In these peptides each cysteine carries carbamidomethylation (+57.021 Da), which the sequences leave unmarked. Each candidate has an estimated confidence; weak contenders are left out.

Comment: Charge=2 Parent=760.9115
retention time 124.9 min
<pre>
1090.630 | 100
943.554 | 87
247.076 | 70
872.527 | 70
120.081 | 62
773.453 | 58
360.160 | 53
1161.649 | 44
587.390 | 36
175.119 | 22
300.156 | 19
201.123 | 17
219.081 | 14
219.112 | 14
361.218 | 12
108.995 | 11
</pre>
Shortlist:
- MDLAFAVADLIVSR, probability 99%
Calculated mass: 1519.8069 Da
Explained intensity: 96%
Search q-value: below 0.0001
Measured neutral mass: 1519.808 Da
Order not shown by the fragments: M1-D2, A8-D9, V12-S13
Ion assignments:
175.119 → y1
361.218 → y3
587.390 → y5
773.453 → y7
872.527 → y8
943.554 → y9
1090.630 → y10
1161.649 → y11
247.076 → b2
360.160 → b3
219.081 → a2
219.112 → int. AF
300.156 → int. DLA
120.081 → imm. F

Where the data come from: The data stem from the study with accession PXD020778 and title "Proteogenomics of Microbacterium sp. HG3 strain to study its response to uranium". The sample derives from Microbacterium sp. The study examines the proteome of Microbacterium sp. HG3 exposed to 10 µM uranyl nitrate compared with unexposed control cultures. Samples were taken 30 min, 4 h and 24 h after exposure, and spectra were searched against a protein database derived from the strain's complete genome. Conditions of this sample: strain: HG3. The protease here was trypsin. The mass spectrometer was Q Exactive HF.